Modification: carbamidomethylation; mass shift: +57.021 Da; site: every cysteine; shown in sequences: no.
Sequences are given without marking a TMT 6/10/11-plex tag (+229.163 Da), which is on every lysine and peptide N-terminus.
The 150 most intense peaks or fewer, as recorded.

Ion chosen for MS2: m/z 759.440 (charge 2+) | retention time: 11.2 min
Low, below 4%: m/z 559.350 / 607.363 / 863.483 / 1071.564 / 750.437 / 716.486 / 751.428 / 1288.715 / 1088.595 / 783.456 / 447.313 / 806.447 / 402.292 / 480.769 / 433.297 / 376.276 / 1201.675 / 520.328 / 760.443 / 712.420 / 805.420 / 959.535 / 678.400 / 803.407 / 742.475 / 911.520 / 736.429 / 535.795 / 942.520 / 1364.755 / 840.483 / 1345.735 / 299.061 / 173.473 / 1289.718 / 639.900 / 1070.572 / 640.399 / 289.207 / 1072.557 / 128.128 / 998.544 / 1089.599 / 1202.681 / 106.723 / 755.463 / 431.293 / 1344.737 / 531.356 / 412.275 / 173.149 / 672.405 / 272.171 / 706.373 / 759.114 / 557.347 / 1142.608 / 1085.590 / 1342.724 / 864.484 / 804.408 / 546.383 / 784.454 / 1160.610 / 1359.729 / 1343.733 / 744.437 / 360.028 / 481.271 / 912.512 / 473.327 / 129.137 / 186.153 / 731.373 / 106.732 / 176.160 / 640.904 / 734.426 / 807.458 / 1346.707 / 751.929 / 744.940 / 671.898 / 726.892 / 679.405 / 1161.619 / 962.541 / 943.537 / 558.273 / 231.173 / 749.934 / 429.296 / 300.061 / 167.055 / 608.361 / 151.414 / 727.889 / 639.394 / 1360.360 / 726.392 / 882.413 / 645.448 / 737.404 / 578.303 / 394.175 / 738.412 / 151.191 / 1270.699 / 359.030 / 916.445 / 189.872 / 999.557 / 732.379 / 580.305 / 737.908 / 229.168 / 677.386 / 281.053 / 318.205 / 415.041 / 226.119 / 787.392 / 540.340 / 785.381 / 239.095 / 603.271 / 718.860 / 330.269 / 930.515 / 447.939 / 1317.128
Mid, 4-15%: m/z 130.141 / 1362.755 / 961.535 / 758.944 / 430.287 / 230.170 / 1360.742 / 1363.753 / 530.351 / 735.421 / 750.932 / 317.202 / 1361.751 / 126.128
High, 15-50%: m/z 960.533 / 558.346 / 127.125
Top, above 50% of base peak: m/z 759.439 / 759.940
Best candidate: SLQPGAGASSGK - 0.99
Molecular formula: C59[13C]8H114N16[15N]2O21
Backbone bonds with an ion: 11 of 11
Protein match: Presenilin (CHLRE_02g078858v5, A0A2K3E0E4)
Protein positions: 515-526
Taxon: Chlamydomonas reinhardtii
Observed mass: 1516.865 Da
Order not shown by the fragments: none
Annotation: 759.439 precursor++, 759.940 precursor++ isotope, 960.533 y9+, 558.346 b3+, 127.125 reporter ion, 130.141 reporter ion, 961.535 y9+ isotope, 430.287 b2+, 230.170 intact tag, 530.351 a3+, 735.421 y6+, 750.932 precursor-NH3++, 317.202 b1+, 126.128 reporter ion, 559.350 b3+ isotope, 607.363 y4+, 863.483 y8+, 1071.564 y10-NH3+, 750.437 precursor-H2O++, 751.428 precursor-NH3++ isotope, 1088.595 y10+, 783.456 b6+, 402.292 a2+, 480.769 y9++, 433.297 y2+, 376.276 y1+, 1201.675 y11+, 520.328 y3+, 760.443 precursor++ 2nd isotope, 712.420 b5+, 678.400 y5+, 911.520 b8+, 736.429 y6+ isotope, 535.795 y10-H2O++, 942.520 y9-H2O+, 840.483 b7+, 1070.572 y10-H2O+, 289.207 a1+, 128.128 reporter ion, 998.544 b9+, 1089.599 y10+ isotope, 1202.681 y11+ isotope, 755.463 a6+, 431.293 b2+ isotope, 531.356 a3+ isotope, 412.275 b2-H2O+, 1142.608 b11+, 1085.590 b10+, 864.484 y8+ isotope, 784.454 b6+ isotope, 481.271 y9++ isotope, 129.137 reporter ion, 751.929 precursor-NH3++ 2nd isotope, 679.405 y5+ isotope, 962.541 y9+ 2nd isotope, 231.173 intact tag isotope, 608.361 y4+ isotope, 318.205 b1+ isotope, 226.119 QP internal, 540.340 b3-H2O+

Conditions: Material from Chlamydomonas reinhardtii was analysed. Cells grown in TAP or nitrogen-free TAP under continuous light at 25 °C; extracellular vesicles isolated from culture medium and proteins analysed by LC-MS/MS on an Orbitrap Fusion. Recorded for this sample: material: extracellular vesicles from culture medium. Protease for the digest: trypsin. Precursors were fragmented using HCD; instrument: Orbitrap Fusion.